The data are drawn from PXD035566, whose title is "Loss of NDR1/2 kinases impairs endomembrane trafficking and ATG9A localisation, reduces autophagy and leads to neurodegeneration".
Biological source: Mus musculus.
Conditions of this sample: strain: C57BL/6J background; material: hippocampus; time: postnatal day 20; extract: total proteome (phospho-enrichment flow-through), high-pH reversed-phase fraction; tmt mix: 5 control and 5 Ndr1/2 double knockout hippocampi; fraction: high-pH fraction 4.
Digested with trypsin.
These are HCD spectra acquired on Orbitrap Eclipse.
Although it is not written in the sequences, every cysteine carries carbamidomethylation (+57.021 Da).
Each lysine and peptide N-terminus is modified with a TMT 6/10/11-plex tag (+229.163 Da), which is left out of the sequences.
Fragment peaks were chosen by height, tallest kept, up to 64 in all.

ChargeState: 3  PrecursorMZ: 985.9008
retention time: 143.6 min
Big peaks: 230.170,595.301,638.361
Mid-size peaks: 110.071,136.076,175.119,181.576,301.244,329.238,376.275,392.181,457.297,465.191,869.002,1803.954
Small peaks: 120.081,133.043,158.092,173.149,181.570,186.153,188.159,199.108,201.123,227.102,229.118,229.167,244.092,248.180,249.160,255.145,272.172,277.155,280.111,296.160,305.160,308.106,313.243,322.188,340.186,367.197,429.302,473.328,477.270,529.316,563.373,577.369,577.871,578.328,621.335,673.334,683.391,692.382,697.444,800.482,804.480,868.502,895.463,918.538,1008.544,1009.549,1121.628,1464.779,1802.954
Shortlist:
1. VQPELKPLENEVLGALEPPTAPR: 90%
Mods: only the fixed ones; Molecular formula: C128[13C]8H225N31[15N]2O39; Calculated monoisotopic mass: 2954.6847 Da; From protein: E3 ubiquitin-protein ligase LRSAM1 (Lrsam1, Q80ZI6); Species: Mus musculus
Peak annotations:
230.17	whole tag
638.36	y6
329.24	b1
457.30	b2
175.12	y1
301.24	a1
869.00	b11^2 iso1
577.87	b6^2 iso1
621.34	y6-NH3
1009.55	y10 iso1
1008.54	y10
255.15	y2-NH3
367.20	internal-PPTA
1121.63	y11
577.37	b6^2
272.17	y2
158.09	y1-NH3
697.44	internal-PELK
683.39	b4
868.50	b11^2
429.30	a2
296.16	internal-PPT
1802.95	y17
340.19	internal-PEL